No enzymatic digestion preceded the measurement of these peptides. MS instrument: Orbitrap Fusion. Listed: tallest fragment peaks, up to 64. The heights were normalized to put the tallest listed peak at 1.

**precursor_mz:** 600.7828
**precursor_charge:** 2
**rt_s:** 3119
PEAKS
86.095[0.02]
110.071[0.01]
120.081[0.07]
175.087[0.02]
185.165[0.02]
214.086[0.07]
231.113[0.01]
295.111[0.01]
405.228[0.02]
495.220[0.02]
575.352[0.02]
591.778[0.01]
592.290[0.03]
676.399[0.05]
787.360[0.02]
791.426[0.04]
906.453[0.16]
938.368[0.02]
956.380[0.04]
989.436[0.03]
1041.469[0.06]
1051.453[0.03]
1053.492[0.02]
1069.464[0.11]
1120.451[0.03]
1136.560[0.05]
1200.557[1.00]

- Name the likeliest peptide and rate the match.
  FM(+15.99)DDTSRSII [99%]

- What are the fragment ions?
  86.095 = imm L/I | 120.081 = imm F | 231.113 = b2-CH4SO | 295.111 = b2 | 575.352 = y5 | 591.778 = precursor-H2O(2+) | 676.399 = y6 | 791.426 = y7 | 906.453 = y8 | 938.368 = b8-H2O | 956.380 = b8 | 1041.469 = a9 | 1051.453 = b9-H2O | 1053.492 = y9 | 1069.464 = b9 | 1200.557 = precursor

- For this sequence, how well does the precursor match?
  Computed m/z 600.7819, giving +1.5 ppm error.

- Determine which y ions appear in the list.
  y5, y6, y7, y8 and y9.